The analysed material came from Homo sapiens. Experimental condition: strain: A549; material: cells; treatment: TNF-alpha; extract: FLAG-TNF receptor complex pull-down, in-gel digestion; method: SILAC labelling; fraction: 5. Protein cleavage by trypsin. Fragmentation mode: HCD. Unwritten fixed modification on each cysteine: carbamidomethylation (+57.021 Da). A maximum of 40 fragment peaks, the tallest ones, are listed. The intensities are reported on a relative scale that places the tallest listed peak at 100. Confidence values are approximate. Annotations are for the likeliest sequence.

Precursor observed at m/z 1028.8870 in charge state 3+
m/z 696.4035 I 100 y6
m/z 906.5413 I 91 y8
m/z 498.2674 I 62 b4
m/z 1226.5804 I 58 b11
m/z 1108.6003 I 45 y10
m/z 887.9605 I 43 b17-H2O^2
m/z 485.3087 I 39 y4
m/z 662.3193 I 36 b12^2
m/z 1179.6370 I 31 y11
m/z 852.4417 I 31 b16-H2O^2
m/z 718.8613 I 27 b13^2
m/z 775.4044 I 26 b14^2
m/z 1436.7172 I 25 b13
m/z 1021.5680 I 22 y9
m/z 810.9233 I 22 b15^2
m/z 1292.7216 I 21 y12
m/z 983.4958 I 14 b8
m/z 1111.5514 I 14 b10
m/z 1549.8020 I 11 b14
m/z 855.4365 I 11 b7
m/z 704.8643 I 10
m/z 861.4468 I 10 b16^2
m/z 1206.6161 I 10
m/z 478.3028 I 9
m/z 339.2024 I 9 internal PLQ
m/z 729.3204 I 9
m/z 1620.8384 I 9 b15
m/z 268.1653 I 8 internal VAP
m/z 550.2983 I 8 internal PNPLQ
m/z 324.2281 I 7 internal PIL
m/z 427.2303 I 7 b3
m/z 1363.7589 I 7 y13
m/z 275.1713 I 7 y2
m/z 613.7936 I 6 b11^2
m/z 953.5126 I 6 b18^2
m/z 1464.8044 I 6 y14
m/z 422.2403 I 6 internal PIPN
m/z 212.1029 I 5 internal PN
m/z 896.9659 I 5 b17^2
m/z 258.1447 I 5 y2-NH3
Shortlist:
1) [+42.0106]-REVAPPYQGADPILATALASDPIPNPLQK: 0.99
Elemental formula: C139H222N36O43 | Error: +3.2 ppm | Bond coverage: 19 of 28 | Source protein: Tumor necrosis factor receptor superfamily member 1A (TNFRSF1A, P19438) | Neutral mass: 3083.639 Da